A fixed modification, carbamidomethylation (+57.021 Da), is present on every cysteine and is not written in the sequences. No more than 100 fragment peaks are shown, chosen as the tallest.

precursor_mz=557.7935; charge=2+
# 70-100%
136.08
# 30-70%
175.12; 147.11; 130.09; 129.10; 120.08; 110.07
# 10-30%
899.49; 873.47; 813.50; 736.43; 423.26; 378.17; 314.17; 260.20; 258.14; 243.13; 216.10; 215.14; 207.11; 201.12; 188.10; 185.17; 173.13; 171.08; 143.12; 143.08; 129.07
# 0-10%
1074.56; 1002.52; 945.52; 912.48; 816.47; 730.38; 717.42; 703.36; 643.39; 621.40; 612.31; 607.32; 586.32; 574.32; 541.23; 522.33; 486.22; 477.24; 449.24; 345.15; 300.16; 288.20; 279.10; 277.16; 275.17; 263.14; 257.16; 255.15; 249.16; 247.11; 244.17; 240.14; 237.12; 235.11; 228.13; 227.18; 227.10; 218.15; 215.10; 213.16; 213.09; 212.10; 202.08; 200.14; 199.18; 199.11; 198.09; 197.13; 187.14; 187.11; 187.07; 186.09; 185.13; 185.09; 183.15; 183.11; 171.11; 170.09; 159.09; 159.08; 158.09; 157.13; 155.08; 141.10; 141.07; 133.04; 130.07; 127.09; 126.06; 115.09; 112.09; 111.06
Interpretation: NTYDVVYLK 0.99
Mods: none; Precursor error: +1.6 ppm; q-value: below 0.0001; Measured neutral mass: 1113.572 Da; Stretches of unproven order: N1-T2
Ions assigned: 147.11 y(1) +K | 260.20 y(2) +L | 423.26 y(3) +Y | 522.33 y(4) +V | 621.40 y(5) +V | 736.43 y(6) +D | 899.49 y(7) +Y | 216.10 b(2) +NT | 129.10 y(1)-H2O | 130.09 y(1)-NH3 | 198.09 b(2)-H2O | 188.10 a(2) | 314.17 internal DVV | 378.17 internal YDV | 477.24 internal YDVV | 136.08 imm(Y)

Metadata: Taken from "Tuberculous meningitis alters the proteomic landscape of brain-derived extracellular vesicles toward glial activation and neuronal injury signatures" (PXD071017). Taxonomy: Oryctolagus cuniculus. Conditions of this sample: material: brain-derived extracellular vesicles. The digestion used trypsin. MS instrument: Orbitrap Exploris 240.